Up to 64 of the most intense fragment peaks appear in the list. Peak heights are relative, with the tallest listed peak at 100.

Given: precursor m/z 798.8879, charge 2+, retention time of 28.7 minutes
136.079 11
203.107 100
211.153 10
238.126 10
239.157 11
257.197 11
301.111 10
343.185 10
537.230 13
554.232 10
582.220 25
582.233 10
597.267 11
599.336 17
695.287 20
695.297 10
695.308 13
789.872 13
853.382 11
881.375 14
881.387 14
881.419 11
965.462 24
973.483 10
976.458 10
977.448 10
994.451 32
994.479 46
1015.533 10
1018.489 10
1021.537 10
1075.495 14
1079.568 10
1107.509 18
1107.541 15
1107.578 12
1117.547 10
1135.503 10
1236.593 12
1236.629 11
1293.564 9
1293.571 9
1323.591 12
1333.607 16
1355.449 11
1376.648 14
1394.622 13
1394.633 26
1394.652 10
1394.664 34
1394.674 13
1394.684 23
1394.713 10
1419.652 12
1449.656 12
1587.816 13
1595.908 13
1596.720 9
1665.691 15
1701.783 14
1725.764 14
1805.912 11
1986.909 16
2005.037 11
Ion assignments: 554.23: a6, 582.23: b6, 695.31: b7, 789.87: prec-H2O²⁺, 881.39: b8, 976.46: b9-H2O, 977.45: b9-NH3, 994.48: b9, 1015.53: y9, 1107.54: b10, 1236.59: b11, 1376.65: b13-H2O, 1394.67: b13
Proposed sequence: SGGENHLWLLEGTPS
ID confidence: confident, 99%
Molecular formula: C70H105N19O24; Theoretical neutral mass: 1595.7580 Da; Mass error: +2.0 ppm; Explained intensity: 19%; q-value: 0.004; Order not shown by the fragments: S1-H6, G12-T13, P14-S15

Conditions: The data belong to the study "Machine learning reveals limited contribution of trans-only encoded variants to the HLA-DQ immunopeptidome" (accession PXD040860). Taxon: Homo sapiens. The sample: run type: fraction series; strain: IHW09084; material: HLA-homozygous B lymphoblastoid cells; medium: RPMI with 15% fetal bovine serum and sodium pyruvate; extract: HLA-DQ-bound peptides (SPVL3 antibody affinity eluate); fraction: RP-HPLC fraction 23. Prep note: protease digestion skipped. The instrument was TripleTOF 5600.